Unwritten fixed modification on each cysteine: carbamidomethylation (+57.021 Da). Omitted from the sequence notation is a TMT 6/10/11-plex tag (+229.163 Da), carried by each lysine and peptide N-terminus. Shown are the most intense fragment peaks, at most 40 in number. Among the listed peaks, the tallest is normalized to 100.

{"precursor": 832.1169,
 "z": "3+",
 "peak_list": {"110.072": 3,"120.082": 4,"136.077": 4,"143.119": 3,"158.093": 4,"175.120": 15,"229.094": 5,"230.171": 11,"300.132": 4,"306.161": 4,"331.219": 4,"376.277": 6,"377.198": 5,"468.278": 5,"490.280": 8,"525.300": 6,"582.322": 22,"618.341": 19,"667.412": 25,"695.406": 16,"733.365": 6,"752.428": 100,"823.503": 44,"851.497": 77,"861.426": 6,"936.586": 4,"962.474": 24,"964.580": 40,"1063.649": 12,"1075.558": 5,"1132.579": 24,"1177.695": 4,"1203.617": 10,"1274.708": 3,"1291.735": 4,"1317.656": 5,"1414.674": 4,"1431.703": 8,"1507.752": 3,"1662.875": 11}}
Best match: THGGIGVLVNNAGITQDQLAMR (almost certain)
Modified residues: only the fixed ones | Monoisotopic mass: 2493.3325 Da | Mass error: -1.4 ppm | Share of listed intensity explained: 94% | Bonds covered: 21 of 21 | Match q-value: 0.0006 | Protein: 3-oxoacyl-[acyl-carrier-protein] reductase (fabG, Q0K8M1) | Stretches of unproven order: none
Peak assignments:
* 110.072 = immonium H
* 158.093 = y1-NH3
* 175.120 = y1
* 229.094 = internal-NN
* 230.171 = whole tag
* 300.132 = internal-NNA
* 306.161 = y2
* 331.219 = b1
* 377.198 = y3
* 468.278 = b2
* 490.280 = y4
* 525.300 = b3
* 582.322 = b4
* 618.341 = y5
* 667.412 = a5
* 695.406 = b5
* 733.365 = y6
* 752.428 = b6
* 823.503 = a7
* 851.497 = b7
* 861.426 = y7
* 936.586 = a8
* 962.474 = y8
* 964.580 = b8
* 1063.649 = b9
* 1075.558 = y9
* 1132.579 = y10
* 1177.695 = b10
* 1203.617 = y11
* 1274.708 = b11-NH3
* 1291.735 = b11
* 1317.656 = y12
* 1414.674 = y13-NH3
* 1431.703 = y13

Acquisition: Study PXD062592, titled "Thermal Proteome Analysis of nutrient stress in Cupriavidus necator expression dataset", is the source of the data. In terms of species, the sample is from Cupriavidus necator H16. Conditions of this sample: strain: H16; material: cells. The proteins underwent trypsin digestion. The instrument used was Q Exactive. Where isotope peaks gave a fragment's charge, it was converted to its singly charged m/z.